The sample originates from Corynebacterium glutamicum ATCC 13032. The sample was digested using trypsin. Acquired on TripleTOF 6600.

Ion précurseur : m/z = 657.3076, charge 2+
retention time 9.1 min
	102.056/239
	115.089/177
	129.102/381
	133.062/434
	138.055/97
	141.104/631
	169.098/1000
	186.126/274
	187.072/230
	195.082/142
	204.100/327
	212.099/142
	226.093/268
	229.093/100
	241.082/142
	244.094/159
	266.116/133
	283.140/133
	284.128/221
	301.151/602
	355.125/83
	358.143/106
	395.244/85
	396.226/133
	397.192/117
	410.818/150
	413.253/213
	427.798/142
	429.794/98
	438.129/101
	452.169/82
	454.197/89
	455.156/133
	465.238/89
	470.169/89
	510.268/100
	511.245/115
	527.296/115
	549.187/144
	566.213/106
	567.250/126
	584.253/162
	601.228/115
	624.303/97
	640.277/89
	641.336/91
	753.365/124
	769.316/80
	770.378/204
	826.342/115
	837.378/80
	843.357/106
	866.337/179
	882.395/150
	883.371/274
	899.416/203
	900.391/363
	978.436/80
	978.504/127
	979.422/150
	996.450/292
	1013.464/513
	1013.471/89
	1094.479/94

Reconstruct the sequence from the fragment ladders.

The precursor sits at m/z 657.3076 with charge 2+, so the neutral mass is 1312.601 Da.

Take water plus a proton (19.018) as the start and read the y series from the C-terminus:
y1 133.062: +114.044 = N
y2 204.100: +71.038 = A
y3 301.151: +97.051 = P
MH+ exceeds the last y ion by 1012.46, corresponding to an unread stretch

b series (read from the N-terminus; start 1.007, a proton):
b? 413.253: +412.246 = an unread stretch
b? 527.296: +114.043 = N
b? 641.336: +114.040 = a gap consistent with N, or G + G
b? 770.378: +129.042 = E
b? 899.416: +129.038 = E
b? 1013.464: +114.048 = N
Subtracting water and the last b ion from MH+: 282.13 = an unread stretch

What the steps support is [gap 412.246]N[gap 114.040]EENPAN; they leave the rest open.

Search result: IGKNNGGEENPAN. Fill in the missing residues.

412.246: IGKN, 412.243 by calculation
114.040: GG, 114.043 by calculation
The peptide's calculated mass is 1312.601 Da.

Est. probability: 0.99
Peak annotations:
133.062: y1
204.100: y2
301.151: y3
413.253: b4
527.296: b5
641.336: b7
770.378: b8
899.416: b9
1013.464: b10
187.072: y2-NH3
283.140: y3-H2O
284.128: y3-NH3
769.316: y8-H2O
883.371: y9-H2O
395.244: b4-H2O
396.226: b4-NH3
510.268: b5-NH3
624.303: b7-NH3
753.365: b8-NH3
882.395: b9-NH3
996.450: b10-NH3
229.093: internal NGG
244.094: internal GGE
102.056: imm E